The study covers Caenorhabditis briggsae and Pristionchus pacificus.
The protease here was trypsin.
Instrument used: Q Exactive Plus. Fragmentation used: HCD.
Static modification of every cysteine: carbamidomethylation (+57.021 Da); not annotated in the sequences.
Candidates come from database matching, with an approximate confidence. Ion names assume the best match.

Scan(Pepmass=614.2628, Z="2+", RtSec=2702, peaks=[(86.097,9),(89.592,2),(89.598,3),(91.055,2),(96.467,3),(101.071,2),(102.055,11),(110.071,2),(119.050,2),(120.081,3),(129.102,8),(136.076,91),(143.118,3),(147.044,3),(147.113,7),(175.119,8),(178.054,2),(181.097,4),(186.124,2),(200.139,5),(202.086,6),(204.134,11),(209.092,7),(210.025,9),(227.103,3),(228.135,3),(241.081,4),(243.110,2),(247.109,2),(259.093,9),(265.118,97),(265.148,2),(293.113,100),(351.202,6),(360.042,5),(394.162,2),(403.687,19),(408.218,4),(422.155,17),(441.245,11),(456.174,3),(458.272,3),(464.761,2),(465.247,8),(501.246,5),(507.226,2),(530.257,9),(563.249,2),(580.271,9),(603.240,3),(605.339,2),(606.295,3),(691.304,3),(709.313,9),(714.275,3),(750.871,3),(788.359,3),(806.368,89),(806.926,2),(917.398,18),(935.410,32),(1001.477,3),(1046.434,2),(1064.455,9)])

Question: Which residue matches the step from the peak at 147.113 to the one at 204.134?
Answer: Difference 57.021, in line with glycine (G) (residue mass 57.021).

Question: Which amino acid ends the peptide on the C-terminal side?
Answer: The residue is lysine (K).

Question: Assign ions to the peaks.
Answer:
| m/z | ion |
|---|---|
| 147.113 | y(1) +K |
| 204.134 | y(2) +G |
| 351.202 | y(3) +F |
| 465.247 | y(4) +N |
| 580.271 | y(5) +D |
| 709.313 | y(6) +E |
| 806.368 | y(7) +P |
| 403.687 | y(7)(2+) |
| 935.410 | y(8) +E |
| 1064.455 | y(9) +E |
| 293.113 | b(2) +YE |
| 422.155 | b(3) +E |
| 129.102 | y(1)-18 |
| 186.124 | y(2)-18 |
| 563.249 | y(5)-17 |
| 691.304 | y(6)-18 |
| 788.359 | y(7)-18 |
| 917.398 | y(8)-18 |
| 1046.434 | y(9)-18 |
| 265.118 | a(2) |
| 394.162 | a(3) |
| 209.092 | int. EP-18 |
| 227.103 | int. EP |
| 241.081 | int. EE-18 |
| 259.093 | int. EE |
| 456.174 | int. PEDN |
| 603.240 | int. PEDNF |
| 102.055 | immonium E |
| 120.081 | immonium F |
| 136.076 | immonium Y |

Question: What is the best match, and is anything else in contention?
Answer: YEEPEDNFGK [confident]